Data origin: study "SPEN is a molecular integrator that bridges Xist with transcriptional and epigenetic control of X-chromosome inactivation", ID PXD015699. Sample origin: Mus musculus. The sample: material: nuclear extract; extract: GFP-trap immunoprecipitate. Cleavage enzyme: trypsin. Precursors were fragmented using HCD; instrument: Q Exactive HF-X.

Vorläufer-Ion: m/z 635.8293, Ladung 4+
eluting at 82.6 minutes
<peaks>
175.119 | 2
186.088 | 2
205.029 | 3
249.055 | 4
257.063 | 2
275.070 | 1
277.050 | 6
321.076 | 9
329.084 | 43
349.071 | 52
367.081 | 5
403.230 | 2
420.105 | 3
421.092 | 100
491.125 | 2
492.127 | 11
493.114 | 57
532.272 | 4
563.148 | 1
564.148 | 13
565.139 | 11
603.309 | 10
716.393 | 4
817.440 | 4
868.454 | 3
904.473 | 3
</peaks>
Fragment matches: 175.119 y1, 403.230 y3, 532.272 y4, 603.309 y5, 716.393 y6, 817.440 y7, 904.473 y8
First choice: GGPSAGDVEAIKNAIANASTLAEVER 90%
Formula: C106H178N32O40
Precursor error: +0.1 ppm
Intensity explained: 8%
Cleavages seen: 7 of 25
Source protein: U2 small nuclear ribonucleoprotein A' (Snrpa1, P57784)
Protein positions: 194-219
Protein's organism: Mus musculus
Precursor neutral mass: 2539.288 Da
Order not fixed by the main ion series: G1-A18, V24-E25